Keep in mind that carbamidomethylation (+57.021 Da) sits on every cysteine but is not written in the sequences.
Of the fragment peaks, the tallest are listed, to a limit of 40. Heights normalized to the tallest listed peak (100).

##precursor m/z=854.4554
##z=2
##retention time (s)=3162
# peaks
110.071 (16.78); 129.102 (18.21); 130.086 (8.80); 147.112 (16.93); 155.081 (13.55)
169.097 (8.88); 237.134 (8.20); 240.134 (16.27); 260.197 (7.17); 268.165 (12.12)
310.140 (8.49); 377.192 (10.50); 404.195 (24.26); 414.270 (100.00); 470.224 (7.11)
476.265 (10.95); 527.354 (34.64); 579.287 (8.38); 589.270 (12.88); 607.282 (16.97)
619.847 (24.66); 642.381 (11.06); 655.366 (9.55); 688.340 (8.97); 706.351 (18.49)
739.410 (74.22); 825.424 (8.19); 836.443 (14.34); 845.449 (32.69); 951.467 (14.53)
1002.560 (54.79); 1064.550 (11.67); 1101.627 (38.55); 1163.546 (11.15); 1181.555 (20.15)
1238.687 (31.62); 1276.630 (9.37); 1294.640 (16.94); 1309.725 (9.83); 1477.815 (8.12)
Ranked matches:
#1 ETPAAHVFNVDLPGLK	0.99
PTMs: none | Monoisotopic mass: 1706.8992 Da | Mass error: -1.7 ppm | Matched intensity: 89% | Species: Glycine max
Fragment assignments: y1+ 147.112, y2+ 260.197, y4+ 414.270, y5+ 527.354, y6+ 642.381, y9+ 1002.560, y10+ 1101.627, y11+ 1238.687, y11++ 619.847, y12+ 1309.725, y12++ 655.366, y14+ 1477.815, y14++ 739.410, b5+ 470.224, b6+ 607.282, b7+ 706.351, b11+ 1181.555, b12+ 1294.640, y1-H2O+ 129.102, y1-NH3+ 130.086, b3-H2O+ 310.140, b6-H2O+ 589.270, b7-H2O+ 688.340, b11-H2O+ 1163.546, b12-H2O+ 1276.630, a6+ 579.287, parent-H2O++ 845.449, internal PG 155.081, internal PA 169.097, internal HV 237.134, internal PAA 240.134, internal LPG 268.165, internal PAAH 377.192, imm. H 110.071

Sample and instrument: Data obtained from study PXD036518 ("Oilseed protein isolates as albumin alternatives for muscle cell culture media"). Recorded for this sample: organism: Glycine max; material: soybean protein isolate; extract: alkaline extraction, acid precipitation, soluble at pH 7.2, ultrafiltration 3 kDa. Digest: trypsin. Which instrument and fragmentation? Orbitrap Exploris 480 and HCD.